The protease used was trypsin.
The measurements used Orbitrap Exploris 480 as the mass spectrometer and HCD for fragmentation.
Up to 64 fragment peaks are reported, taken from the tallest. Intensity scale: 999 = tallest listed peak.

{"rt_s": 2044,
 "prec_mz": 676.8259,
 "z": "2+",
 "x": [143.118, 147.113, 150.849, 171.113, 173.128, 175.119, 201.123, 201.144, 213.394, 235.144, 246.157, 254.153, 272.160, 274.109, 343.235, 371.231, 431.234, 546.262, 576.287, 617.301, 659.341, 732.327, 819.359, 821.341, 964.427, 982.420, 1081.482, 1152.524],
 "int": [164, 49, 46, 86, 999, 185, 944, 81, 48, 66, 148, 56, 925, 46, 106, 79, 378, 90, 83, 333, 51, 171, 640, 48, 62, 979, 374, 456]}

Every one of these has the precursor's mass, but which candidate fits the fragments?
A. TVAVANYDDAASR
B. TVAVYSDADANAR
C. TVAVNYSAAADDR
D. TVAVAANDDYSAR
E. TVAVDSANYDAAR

Option B, TVAVYSDADANAR.

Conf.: 99%
Ion assignments:
143.118	internal VA-CO
171.113	internal VA
173.128	a2
175.119	y1
201.123	b2
246.157	y2
254.153	b3-H2O
272.160	b3
343.235	a4
371.231	b4
431.234	y4
546.262	y5
617.301	y6
732.327	y7
819.359	y8
982.420	y9
1081.482	y10
1152.524	y11